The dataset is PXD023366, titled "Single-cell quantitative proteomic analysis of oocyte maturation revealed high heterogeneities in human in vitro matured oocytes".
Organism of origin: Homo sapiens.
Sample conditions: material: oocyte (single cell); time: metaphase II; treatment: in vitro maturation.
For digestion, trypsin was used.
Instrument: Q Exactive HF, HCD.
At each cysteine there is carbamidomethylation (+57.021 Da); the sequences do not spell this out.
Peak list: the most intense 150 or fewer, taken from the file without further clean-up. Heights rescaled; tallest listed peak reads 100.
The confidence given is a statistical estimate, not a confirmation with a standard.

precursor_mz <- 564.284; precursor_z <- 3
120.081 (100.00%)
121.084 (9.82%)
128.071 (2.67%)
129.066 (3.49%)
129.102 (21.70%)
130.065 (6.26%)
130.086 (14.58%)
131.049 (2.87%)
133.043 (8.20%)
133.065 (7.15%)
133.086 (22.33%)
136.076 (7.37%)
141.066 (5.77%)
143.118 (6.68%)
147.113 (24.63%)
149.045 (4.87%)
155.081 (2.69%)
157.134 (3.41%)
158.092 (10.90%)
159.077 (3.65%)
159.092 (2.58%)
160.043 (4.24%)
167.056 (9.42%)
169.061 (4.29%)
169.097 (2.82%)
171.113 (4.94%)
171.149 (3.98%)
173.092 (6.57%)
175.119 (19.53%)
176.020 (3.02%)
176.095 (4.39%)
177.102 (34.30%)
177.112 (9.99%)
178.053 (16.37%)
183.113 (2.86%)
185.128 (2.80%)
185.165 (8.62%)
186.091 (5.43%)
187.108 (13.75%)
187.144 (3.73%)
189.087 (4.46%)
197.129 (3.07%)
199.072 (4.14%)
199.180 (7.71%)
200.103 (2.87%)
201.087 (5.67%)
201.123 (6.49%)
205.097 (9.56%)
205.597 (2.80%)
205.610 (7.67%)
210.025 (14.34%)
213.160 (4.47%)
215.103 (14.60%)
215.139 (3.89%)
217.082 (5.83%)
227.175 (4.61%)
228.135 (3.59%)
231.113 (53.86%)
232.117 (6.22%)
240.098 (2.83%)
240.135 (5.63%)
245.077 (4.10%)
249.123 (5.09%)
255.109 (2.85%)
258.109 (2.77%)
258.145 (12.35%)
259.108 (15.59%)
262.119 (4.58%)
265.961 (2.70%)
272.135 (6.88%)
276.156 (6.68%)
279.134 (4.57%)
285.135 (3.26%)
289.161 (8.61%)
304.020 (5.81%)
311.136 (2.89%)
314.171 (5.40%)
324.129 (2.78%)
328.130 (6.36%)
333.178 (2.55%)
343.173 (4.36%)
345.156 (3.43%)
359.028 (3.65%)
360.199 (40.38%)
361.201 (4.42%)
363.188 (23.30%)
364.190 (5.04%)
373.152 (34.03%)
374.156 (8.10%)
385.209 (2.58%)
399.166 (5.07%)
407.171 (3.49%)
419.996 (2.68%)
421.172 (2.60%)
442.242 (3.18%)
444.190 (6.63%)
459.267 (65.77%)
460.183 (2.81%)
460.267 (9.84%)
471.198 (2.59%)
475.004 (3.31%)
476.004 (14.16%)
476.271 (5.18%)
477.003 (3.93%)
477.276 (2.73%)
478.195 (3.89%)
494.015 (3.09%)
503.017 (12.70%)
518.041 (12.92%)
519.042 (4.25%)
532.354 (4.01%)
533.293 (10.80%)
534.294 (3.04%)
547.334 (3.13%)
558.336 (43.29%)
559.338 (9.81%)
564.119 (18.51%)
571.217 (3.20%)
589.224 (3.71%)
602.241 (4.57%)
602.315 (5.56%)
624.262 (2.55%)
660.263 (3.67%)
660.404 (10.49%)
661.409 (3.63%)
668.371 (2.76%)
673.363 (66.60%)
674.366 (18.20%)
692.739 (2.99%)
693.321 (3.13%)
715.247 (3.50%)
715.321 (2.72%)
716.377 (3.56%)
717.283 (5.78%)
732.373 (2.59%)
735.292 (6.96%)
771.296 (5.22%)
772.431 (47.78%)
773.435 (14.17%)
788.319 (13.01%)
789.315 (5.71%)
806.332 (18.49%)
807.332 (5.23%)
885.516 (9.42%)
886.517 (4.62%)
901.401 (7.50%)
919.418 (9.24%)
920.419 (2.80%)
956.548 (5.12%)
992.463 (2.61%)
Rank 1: GFGTDEQAIVDVVANR [secure]
Modified residues: none
Calculated monoisotopic mass: 1689.8322 Da
Share of listed intensity explained: 52%
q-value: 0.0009
Protein: Annexin A7 (ANXA7, P20073)
Protein's organism: Homo sapiens
Neutral mass: 1689.830 Da
Residues whose order the peaks leave open: G1-F2, T4-D5, E6-Q7
Matched peaks:
120.081  immonium F
121.084  immonium F iso1
141.066  internal GT-H2O
143.118  internal VA-CO
157.134  internal AI-CO
158.092  y(1)-NH3
159.077  internal GT
171.113  internal VA
175.119  y(1)
177.102  a(2)
185.128  internal AI
185.165  internal IV-CO
187.108  internal VD-CO
189.087  internal TD-CO
199.072  internal TD-H2O
200.103  internal QA
205.097  b(2)
213.160  internal IV
215.103  internal VD
217.082  internal TD
240.098  internal EQ-H2O
245.077  internal DE
258.109  internal EQ
262.119  b(3)
272.135  y(2)-NH3
289.161  y(2)
314.171  internal VDV
343.173  y(3)-NH3
345.156  b(4)-H2O
360.199  y(3)
361.201  y(3) iso1
385.209  internal DVVA
421.172  internal FGTD
442.242  y(4)-NH3
459.267  y(4)
460.183  b(5)-H2O
460.267  y(4) iso1
478.195  b(5)
558.336  y(5)
559.338  y(5) iso1
589.224  b(6)-H2O
673.363  y(6)
674.366  y(6) iso1
717.283  b(7)-H2O
735.292  b(7)
772.431  y(7)
773.435  y(7) iso1
788.319  b(8)-H2O
806.332  b(8)
807.332  b(8) iso1
885.516  y(8)
886.517  y(8) iso1
901.401  b(9)-H2O
919.418  b(9)
920.419  b(9) iso1
956.548  y(9)